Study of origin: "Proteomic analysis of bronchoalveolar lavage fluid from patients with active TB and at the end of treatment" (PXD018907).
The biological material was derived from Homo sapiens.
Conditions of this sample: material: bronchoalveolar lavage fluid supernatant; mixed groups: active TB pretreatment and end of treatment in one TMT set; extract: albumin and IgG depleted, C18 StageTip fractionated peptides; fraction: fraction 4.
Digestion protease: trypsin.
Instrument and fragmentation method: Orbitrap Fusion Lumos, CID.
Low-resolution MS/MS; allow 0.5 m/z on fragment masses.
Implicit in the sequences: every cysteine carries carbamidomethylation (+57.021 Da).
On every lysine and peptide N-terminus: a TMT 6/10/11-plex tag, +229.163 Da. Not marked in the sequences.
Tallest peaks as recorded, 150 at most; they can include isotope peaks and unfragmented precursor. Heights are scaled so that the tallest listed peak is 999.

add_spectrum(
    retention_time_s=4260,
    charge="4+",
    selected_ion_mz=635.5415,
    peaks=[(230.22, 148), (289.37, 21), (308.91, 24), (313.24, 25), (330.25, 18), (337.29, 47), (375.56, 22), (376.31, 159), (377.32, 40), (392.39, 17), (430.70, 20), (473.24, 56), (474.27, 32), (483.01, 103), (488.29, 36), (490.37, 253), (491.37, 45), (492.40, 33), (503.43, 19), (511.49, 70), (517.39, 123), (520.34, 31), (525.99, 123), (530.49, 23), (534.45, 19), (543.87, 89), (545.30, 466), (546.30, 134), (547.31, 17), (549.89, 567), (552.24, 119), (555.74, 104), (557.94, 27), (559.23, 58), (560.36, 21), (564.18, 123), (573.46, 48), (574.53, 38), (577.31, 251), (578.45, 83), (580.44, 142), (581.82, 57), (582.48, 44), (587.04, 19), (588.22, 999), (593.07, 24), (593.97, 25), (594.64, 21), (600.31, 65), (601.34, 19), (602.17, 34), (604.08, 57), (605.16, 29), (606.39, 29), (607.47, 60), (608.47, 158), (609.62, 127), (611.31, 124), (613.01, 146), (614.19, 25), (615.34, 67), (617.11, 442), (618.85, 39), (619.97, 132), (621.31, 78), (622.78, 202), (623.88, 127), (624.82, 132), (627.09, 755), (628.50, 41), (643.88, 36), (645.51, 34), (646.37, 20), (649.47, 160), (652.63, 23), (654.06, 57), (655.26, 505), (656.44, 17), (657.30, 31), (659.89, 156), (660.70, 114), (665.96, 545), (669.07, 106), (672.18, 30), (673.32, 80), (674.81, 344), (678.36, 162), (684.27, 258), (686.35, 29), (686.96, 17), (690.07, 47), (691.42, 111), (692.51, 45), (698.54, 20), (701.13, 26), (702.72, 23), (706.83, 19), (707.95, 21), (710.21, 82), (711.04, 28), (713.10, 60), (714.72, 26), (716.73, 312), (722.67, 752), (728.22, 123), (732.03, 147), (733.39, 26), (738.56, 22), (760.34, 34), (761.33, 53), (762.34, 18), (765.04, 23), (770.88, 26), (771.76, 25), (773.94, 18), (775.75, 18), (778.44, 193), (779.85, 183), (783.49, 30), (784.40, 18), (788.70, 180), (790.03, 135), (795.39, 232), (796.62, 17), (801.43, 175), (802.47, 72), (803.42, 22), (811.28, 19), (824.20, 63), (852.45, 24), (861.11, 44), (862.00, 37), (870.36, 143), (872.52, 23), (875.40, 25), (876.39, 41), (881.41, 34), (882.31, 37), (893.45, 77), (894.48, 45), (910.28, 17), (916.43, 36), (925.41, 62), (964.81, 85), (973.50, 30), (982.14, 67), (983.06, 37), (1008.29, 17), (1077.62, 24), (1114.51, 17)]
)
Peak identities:
y1: 376.31
y1 M+1: 377.32
y2: 490.37
y2 M+1: 491.37
a3: 517.39
b3: 545.30
b3 M+1: 546.30
y8(2+): 552.24
y3: 577.31
y3 M+1: 578.45
y9(2+): 588.22
b5 or y4-18: 673.32
y4: 691.42
y4 M+1: 692.51
y11(2+): 732.03
y5: 778.44
b6: 801.43
b6 M+1: 802.47
y13(2+): 870.36
y6: 893.45
y6 M+1: 894.48
b8: 1077.62
First choice: LSDAGQYLCQAGDDSNSNK with a calcium ion in place of two protons (+37.947 Da) (unlocalised)
Confidence: 90%
Protein: Polymeric immunoglobulin receptor (PIGR, P01833)
Organism: Homo sapiens
Neutral mass: 2538.137 Da